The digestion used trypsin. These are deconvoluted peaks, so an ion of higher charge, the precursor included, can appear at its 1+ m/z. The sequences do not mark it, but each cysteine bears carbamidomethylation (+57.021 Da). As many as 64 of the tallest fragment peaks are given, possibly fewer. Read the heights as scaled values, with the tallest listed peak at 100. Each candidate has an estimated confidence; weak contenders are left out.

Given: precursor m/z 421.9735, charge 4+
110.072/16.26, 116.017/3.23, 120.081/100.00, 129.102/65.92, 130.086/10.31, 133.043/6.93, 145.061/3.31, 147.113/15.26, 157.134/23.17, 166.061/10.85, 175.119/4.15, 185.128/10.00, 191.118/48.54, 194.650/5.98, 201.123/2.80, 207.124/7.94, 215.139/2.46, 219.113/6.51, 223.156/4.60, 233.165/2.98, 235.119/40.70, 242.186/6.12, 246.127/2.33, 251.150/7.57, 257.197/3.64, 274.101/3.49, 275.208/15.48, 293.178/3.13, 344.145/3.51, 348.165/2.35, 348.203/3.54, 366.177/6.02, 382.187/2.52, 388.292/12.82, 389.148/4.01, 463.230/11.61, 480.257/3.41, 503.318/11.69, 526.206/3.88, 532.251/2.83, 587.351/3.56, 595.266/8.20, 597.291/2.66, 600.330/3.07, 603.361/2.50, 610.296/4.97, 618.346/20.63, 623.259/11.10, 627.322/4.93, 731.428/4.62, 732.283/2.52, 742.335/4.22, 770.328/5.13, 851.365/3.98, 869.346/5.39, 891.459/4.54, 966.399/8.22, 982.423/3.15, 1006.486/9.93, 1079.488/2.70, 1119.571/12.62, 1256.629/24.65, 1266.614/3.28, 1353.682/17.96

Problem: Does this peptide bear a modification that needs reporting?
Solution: No, none to report.

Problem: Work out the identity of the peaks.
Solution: 147.113 is y1 +K | 275.208 is y2 +K | 388.292 is y3 +L | 194.650 is y3^2 | 503.318 is y4 +D | 618.346 is y5 +D | 731.428 is y6 +L | 891.459 is y7 +C | 1006.486 is y8 +D | 1119.571 is y9 +L | 1256.629 is y10 +H | 1353.682 is y11 +P | 185.128 is b2 +LA | 129.102 is y1-18 | 130.086 is y1-17 | 257.197 is y2-18 | 600.330 is y5-18 | 157.134 is a2 | 191.118 is internal AF-28 | 207.124 is internal PH-28 | 219.113 is internal AF | 223.156 is internal HL-28 | 235.119 is internal PH | 242.186 is internal LK | 251.150 is internal HL | 344.145 is internal LDD | 348.203 is internal PHL | 366.177 is internal HLD | 382.187 is internal FPH | 389.148 is internal LDC | 463.230 is internal PHLD | 526.206 is internal HLDC | 623.259 is internal PHLDC | 110.072 is imm(H) | 120.081 is imm(F) | 133.043 is imm(C(cam))

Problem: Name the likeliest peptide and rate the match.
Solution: LAFPHLDCLDDLKK (99%)

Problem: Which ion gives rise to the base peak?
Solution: m/z 120.081 is imm(F): the immonium ion of phenylalanine.

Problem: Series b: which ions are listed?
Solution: b2.

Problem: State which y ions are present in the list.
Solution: y1, y2, y3, y4, y5, y6, y7, y8, y9, y10 and y11.